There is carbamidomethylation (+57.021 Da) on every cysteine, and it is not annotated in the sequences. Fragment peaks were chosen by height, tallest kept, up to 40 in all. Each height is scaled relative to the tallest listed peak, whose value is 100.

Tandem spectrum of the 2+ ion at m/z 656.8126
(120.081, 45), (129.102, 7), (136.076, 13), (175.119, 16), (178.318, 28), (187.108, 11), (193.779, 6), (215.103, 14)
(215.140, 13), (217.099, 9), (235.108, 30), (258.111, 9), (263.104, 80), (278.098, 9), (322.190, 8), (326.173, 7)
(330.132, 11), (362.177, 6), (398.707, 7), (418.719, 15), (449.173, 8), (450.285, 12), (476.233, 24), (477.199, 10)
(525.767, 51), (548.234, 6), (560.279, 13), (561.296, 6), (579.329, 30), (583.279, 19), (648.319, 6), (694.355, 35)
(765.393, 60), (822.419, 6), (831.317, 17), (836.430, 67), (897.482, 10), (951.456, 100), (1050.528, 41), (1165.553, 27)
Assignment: FDVDAADEKFR
P(correct): 99%
PTMs: none
Formula: C58H85N15O20
Calculated monoisotopic mass: 1311.6095 Da
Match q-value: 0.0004
Measured neutral mass: 1311.611 Da
Stretches of unproven order: none
Annotated peaks:
(120.081, 45) [imm(F)], (129.102, 7) [?], (136.076, 13) [?], (175.119, 16) [y1], (178.318, 28) [?], (187.108, 11) [int. DV-CO], (193.779, 6) [?], (215.103, 14) [int. DV]
(215.140, 13) [?], (217.099, 9) [?], (235.108, 30) [a2], (258.111, 9) [int. DAA], (263.104, 80) [b2], (278.098, 9) [?], (322.190, 8) [y2], (326.173, 7) [?]
(330.132, 11) [int. DVD], (362.177, 6) [b3], (398.707, 7) [?], (418.719, 15) [y7++], (449.173, 8) [?], (450.285, 12) [y3], (476.233, 24) [y8++], (477.199, 10) [b4]
(525.767, 51) [y9++], (548.234, 6) [b5], (560.279, 13) [?], (561.296, 6) [?], (579.329, 30) [y4], (583.279, 19) [y10++], (648.319, 6) [?], (694.355, 35) [y5]
(765.393, 60) [y6], (822.419, 6) [?], (831.317, 17) [?], (836.430, 67) [y7], (897.482, 10) [?], (951.456, 100) [y8], (1050.528, 41) [y9], (1165.553, 27) [y10]

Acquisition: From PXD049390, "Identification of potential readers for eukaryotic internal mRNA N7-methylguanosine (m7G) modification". The sample comes from Homo sapiens. Recorded for this sample: strain: HepG2; material: cell lysate; extract: biotinylated RNA probe streptavidin pull-down; fraction: gel band 03. enzyme=trypsin. The instrument used was Orbitrap Fusion Lumos.